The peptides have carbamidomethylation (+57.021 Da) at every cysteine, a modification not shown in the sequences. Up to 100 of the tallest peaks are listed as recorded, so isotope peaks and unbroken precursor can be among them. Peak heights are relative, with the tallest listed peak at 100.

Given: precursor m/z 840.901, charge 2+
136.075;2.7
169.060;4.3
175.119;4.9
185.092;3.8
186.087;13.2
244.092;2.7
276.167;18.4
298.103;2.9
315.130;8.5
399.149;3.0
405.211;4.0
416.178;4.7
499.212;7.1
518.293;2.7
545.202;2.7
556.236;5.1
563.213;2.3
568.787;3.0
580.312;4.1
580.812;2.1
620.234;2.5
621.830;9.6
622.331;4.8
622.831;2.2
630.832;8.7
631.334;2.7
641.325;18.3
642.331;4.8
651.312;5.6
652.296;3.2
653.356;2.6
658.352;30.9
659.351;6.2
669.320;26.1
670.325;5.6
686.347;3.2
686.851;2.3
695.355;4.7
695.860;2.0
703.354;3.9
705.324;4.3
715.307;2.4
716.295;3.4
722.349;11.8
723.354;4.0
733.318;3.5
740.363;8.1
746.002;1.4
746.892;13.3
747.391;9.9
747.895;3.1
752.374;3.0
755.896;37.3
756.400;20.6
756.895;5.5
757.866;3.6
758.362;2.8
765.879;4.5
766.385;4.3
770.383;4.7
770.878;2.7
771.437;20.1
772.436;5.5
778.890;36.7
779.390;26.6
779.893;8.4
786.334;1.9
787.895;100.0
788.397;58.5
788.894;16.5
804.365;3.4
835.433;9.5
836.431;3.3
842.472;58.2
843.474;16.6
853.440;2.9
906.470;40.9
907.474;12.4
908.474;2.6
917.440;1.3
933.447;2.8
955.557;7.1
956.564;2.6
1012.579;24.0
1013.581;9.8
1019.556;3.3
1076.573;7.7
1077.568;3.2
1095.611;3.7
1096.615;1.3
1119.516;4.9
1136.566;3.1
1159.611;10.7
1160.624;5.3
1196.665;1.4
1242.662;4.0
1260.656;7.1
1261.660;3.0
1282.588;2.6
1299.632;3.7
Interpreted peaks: 175.119 y1+ +R; 276.167 y2+ +T; 405.211 y3+ +E; 518.293 y4+ +I; 722.349 y6+ +GM[Oxidation]; 835.433 y7+ +L; 906.470 y8+ +A; 1019.556 y9+ +I; 1076.573 y10+ +G; 658.352 y6-CH4SO+; 705.324 y6-NH3+; 771.437 y7-CH4SO+; 842.472 y8-CH4SO+; 955.557 y9-CH4SO+; 1012.579 y10-CH4SO+; 1159.611 y11-CH4SO+; 1260.656 y12-CH4SO+; 659.351 y6-CH4SO+ iso1; 723.354 y6+ iso1; 772.436 y7-CH4SO+ iso1; 836.431 y7+ iso1; 843.474 y8-CH4SO+ iso1; 907.474 y8+ iso1; 908.474 y8+ iso2; 956.564 y9-CH4SO+ iso1; 1013.581 y10-CH4SO+ iso1; 1077.568 y10+ iso1; 1160.624 y11-CH4SO+ iso1; 1261.660 y12-CH4SO+ iso1
Potential peptides:
* [Acetyl]-ANETM[Oxidation]GIALGM[Oxidation]IETR (near certain)
Modifications: acetylation on the N-terminus, oxidation on M5 and oxidation on M11
Formula: C68H117N19O26S2
Calculated mass: 1679.7859 Da
Share of listed intensity explained: 36%
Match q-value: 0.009
Observed mass: 1679.787 Da
Residues the ladder does not order: A1-M5, G10-M11

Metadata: Sample conditions: organism: Synechococcus; treatment: cyanophage infection. Digestion of the proteins employed trypsin. The peptide ions were fragmented by HCD; the mass spectrometer was Q Exactive.